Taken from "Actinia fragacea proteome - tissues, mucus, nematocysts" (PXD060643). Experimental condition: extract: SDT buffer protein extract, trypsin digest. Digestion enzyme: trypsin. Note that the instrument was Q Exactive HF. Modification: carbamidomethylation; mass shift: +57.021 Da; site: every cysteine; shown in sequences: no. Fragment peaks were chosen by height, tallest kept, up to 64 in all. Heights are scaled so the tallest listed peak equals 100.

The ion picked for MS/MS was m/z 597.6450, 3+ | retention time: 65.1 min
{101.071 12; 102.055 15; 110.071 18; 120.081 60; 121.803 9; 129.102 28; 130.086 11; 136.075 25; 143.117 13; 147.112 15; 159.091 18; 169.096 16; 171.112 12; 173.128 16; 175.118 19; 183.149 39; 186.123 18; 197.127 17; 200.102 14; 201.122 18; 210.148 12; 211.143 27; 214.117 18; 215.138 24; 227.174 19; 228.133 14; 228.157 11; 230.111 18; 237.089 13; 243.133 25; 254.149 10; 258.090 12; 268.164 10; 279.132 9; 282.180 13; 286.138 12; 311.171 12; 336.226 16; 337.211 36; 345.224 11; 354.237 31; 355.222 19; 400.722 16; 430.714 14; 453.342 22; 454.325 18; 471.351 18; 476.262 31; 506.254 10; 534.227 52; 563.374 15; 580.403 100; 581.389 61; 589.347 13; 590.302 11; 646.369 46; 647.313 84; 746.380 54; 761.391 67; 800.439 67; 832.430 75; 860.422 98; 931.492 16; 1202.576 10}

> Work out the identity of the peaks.
175.118 -> y(1) +R, 345.224 -> y(3) +VA, 476.262 -> y(4) +M, 589.347 -> y(5) +I, 646.369 -> y(6) +G, 761.391 -> y(7) +D, 832.430 -> y(8) +A, 931.492 -> y(9) +V, 534.227 -> b(4), 647.313 -> b(5) +I, 746.380 -> b(6) +V, 860.422 -> b(7) +N, 430.714 -> b(7) 2+, 1202.576 -> b(11), 286.138 -> int VAD, 120.081 -> immonium F

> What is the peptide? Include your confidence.
RFDDIVNVADGIMVAR - near certain, 99%

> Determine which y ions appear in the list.
y1, y3, y4, y5, y6, y7, y8 and y9.